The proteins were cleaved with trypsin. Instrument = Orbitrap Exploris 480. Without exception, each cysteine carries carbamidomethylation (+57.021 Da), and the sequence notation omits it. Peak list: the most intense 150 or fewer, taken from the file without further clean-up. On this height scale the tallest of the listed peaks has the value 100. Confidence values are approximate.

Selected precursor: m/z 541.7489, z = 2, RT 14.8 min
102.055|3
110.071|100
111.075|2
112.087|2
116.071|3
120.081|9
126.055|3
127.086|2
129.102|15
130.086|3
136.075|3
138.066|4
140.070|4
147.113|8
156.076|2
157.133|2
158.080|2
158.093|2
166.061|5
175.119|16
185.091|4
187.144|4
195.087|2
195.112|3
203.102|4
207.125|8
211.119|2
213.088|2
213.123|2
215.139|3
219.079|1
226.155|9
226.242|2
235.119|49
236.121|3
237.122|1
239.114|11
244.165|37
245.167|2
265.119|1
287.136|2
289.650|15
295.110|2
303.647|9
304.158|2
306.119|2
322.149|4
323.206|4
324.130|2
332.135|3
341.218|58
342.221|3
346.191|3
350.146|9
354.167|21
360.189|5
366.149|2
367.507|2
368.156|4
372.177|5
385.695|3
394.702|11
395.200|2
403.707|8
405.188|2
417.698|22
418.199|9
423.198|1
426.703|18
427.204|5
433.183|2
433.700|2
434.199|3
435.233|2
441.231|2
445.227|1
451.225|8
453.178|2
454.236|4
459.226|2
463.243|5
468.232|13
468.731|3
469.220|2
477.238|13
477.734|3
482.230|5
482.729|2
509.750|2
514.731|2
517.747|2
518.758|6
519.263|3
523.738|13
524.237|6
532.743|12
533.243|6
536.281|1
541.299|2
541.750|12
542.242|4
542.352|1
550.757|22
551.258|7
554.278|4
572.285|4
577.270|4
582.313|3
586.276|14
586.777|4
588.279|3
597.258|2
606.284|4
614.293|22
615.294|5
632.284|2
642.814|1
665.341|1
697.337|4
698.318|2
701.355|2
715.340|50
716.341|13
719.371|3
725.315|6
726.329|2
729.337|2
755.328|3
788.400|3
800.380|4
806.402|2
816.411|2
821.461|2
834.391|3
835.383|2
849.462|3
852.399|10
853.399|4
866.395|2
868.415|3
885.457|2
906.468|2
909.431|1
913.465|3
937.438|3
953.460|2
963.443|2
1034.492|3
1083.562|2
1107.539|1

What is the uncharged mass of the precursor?
With 1.00728 as the proton mass, (m/z − 1.00728) × 2 = 1081.483 Da.

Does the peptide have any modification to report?
No, none.

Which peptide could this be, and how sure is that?
ETHTYFER
Probability correct: 0.99

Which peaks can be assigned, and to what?
102.055 = a1; 110.071 = immonium H; 111.075 = immonium H isotope; 112.087 = immonium R-NH3; 120.081 = immonium F; 136.075 = immonium Y; 158.093 = y1-NH3; 175.119 = y1; 203.102 = a2; 213.088 = b2-H2O; 287.136 = y2-NH3; 304.158 = y2; 350.146 = b3-H2O; 368.156 = b3; 417.698 = y6-H2O++; 418.199 = y6-H2O++ isotope; 426.703 = y6++; 427.204 = y6++ isotope; 434.199 = y3-NH3; 451.225 = y3; 532.743 = precursor-H2O++; 533.243 = precursor-H2O++ isotope; 541.750 = precursor++; 614.293 = y4; 615.294 = y4 isotope; 698.318 = y5-NH3; 715.340 = y5; 716.341 = y5 isotope; 834.391 = y6-H2O; 852.399 = y6; 853.399 = y6 isotope

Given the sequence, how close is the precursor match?
Theory gives m/z 541.7487; the error is then +0.3 ppm.

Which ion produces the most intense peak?
At m/z 110.071: immonium H, corresponding to the immonium ion of histidine.

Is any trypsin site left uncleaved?
Missed sites: 0.